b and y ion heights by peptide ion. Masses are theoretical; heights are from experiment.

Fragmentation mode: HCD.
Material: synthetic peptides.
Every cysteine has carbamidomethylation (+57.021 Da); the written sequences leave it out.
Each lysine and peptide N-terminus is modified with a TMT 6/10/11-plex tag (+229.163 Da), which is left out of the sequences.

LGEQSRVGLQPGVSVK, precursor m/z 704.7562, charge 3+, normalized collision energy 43
- [376.276, 100.0] = y1
- [562.376, 65.0] = y3
- [815.519, 63.0] = y6
- [529.318, 39.0] = b3
- [343.254, 36.0] = b1
- [475.344, 31.0] = y2
- [657.377, 31.0] = b4
- [649.375, 25.0] = b10 2+
- [718.466, 23.0] = y5
- [726.412, 21.0] = b12 2+
- [400.276, 16.0] = b2
- [450.759, 15.0] = b6 2+
- [744.409, 12.0] = b5
- [885.507, 11.0] = y15 2+
- [408.263, 9.0] = y6 2+
- [528.804, 9.0] = b8 2+
- [661.445, 9.0] = y4
- [819.462, 8.0] = b14 2+
- [585.346, 7.0] = b9 2+
- [775.946, 6.0] = b13 2+
- [792.475, 6.0] = y13 2+
- [1169.684, 6.0] = b9
- [1297.743, 6.0] = b10
- [728.446, 4.0] = y12 2+
- [900.510, 4.0] = b6
- [1113.683, 4.0] = y9
- [697.901, 3.0] = b11 2+
- [868.996, 3.0] = b15 2+

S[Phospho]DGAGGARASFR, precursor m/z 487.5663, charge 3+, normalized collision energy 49
- [175.119, 100.0] = y1
- [480.257, 56.0] = y4
- [475.252, 44.0] = y10 2+
- [409.219, 23.0] = y3
- [569.217, 23.0] = b3
- [512.195, 17.0] = b2
- [322.187, 12.0] = y2
- [411.222, 8.0] = y8 2+
- [397.169, 5.0] = b1
- [446.741, 5.0] = y9 2+
- [382.712, 4.0] = y7 2+
- [532.765, 4.0] = y11 2+
- [354.201, 3.0] = y6 2+
- [754.297, 3.0] = b6

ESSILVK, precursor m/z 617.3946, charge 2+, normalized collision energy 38
- [376.276, 100.0] = y1
- [759.445, 47.0] = b5
- [475.344, 35.0] = y2
- [646.361, 33.0] = b4
- [359.213, 32.0] = b1
- [533.277, 32.0] = b3
- [588.428, 31.0] = y3
- [858.513, 29.0] = b6
- [875.576, 18.0] = y6
- [446.245, 14.0] = b2
- [701.512, 10.0] = y4
- [788.544, 10.0] = y5

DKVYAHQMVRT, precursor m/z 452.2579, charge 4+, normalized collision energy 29
- [518.316, 100.0] = b5 2+
- [434.252, 38.0] = b7 3+
- [482.797, 34.0] = b4 2+
- [506.276, 32.0] = y4
- [586.845, 29.0] = b6 2+
- [634.334, 25.0] = y5
- [391.566, 18.0] = b6 3+
- [401.265, 13.0] = b3 2+
- [386.200, 12.0] = y6 2+
- [375.235, 11.0] = y3
- [276.167, 6.0] = y2
- [317.671, 4.0] = y5 2+
- [477.932, 4.0] = b8 3+
- [345.197, 2.0] = b1
- [351.731, 2.0] = b2 2+
- [510.955, 2.0] = b9 3+
- [120.066, 1.0] = y1
- [421.719, 1.0] = y7 2+
- [771.393, 1.0] = y6
- [1035.624, 1.0] = b5

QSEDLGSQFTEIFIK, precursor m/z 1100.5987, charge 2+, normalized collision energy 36
- [689.330, 100.0] = b4
- [376.276, 96.0] = y1
- [636.428, 53.0] = y3
- [358.229, 35.0] = b1
- [489.360, 35.0] = y2
- [802.414, 33.0] = b5
- [1451.685, 29.0] = b11
- [749.512, 27.0] = y4
- [859.436, 24.0] = b6
- [1074.526, 24.0] = b8
- [979.603, 20.0] = y6
- [1511.867, 19.0] = y11
- [1564.769, 19.0] = b12
- [574.303, 18.0] = b3
- [1398.783, 18.0] = y10
- [946.468, 17.0] = b7
- [445.261, 15.0] = b2
- [878.555, 15.0] = y5
- [1221.595, 15.0] = b9
- [1711.838, 14.0] = b13
- [1126.671, 13.0] = y7
- [1322.643, 9.0] = b10
- [1824.922, 8.0] = b14
- [1254.729, 5.0] = y8
- [1626.894, 5.0] = y12
- [1842.969, 5.0] = y14

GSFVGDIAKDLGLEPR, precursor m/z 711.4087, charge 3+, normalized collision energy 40
- [272.172, 100.0] = y2
- [684.404, 41.0] = y6
- [792.409, 41.0] = b6
- [724.911, 35.0] = b10 2+
- [175.119, 25.0] = y1
- [809.964, 25.0] = b12 2+
- [521.292, 20.0] = b3
- [670.909, 16.0] = y10 2+
- [931.027, 14.0] = b14 2+
- [620.361, 12.0] = b4
- [374.224, 10.0] = b2
- [866.506, 10.0] = b13 2+
- [287.192, 7.0] = b1
- [667.398, 7.0] = b9 2+
- [781.453, 7.0] = b11 2+
- [905.493, 7.0] = b7
- [799.431, 6.0] = y7
- [976.530, 6.0] = b8
- [979.554, 6.0] = b15 2+
- [571.320, 5.0] = y5
- [677.382, 5.0] = b5
- [614.367, 4.0] = y9 2+
- [756.933, 4.0] = y12 2+
- [806.467, 3.0] = y13 2+
- [1227.726, 3.0] = y9
- [1512.858, 3.0] = y12
- [401.214, 2.0] = y3
- [578.848, 2.0] = y8 2+
- [923.517, 2.0] = y15 2+
- [1156.689, 2.0] = y8
- [1340.810, 2.0] = y10
- [514.298, 1.0] = y4
- [880.001, 1.0] = y14 2+
- [1455.837, 1.0] = y11

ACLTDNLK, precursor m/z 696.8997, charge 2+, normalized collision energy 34
- [603.403, 100.0] = y3
- [376.276, 92.0] = y1
- [301.207, 81.0] = b1
- [790.397, 73.0] = b5
- [461.238, 60.0] = b2
- [574.322, 30.0] = b3
- [819.477, 28.0] = y5
- [489.360, 26.0] = y2
- [675.370, 24.0] = b4
- [718.430, 23.0] = y4
- [904.440, 22.0] = b6
- [1092.592, 16.0] = y7
- [1017.524, 15.0] = b7
- [932.561, 12.0] = y6
- [546.800, 2.0] = y7 2+

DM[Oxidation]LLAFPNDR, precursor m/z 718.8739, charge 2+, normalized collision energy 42
- [175.119, 100.0] = y1
- [345.197, 48.0] = b1
- [501.242, 19.0] = y4
- [719.347, 9.0] = y6
- [290.146, 7.0] = y2
- [492.233, 6.0] = b2
- [832.431, 6.0] = y7
- [605.317, 5.0] = b3
- [648.310, 5.0] = y5
- [718.401, 5.0] = b4
- [945.515, 5.0] = y8
- [789.438, 4.0] = b5
- [404.189, 1.0] = y3

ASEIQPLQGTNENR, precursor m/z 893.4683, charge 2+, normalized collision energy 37
- [517.282, 100.0] = b3
- [758.425, 81.0] = b5
- [1028.512, 62.0] = y9
- [630.366, 55.0] = b4
- [301.207, 34.0] = b1
- [289.162, 32.0] = y2
- [388.239, 23.0] = b2
- [175.119, 22.0] = y1
- [690.317, 17.0] = y6
- [1269.655, 17.0] = y11
- [1156.571, 16.0] = y10
- [1485.729, 15.0] = y13
- [968.561, 12.0] = b7
- [818.375, 9.0] = y7
- [1096.620, 7.0] = b8
- [532.247, 6.0] = y4
- [855.477, 6.0] = b6
- [931.459, 6.0] = y8
- [1398.697, 5.0] = y12
- [418.204, 4.0] = y3
- [633.295, 4.0] = y5
- [1153.641, 2.0] = b9
- [1497.775, 2.0] = b12
- [1254.689, 1.0] = b10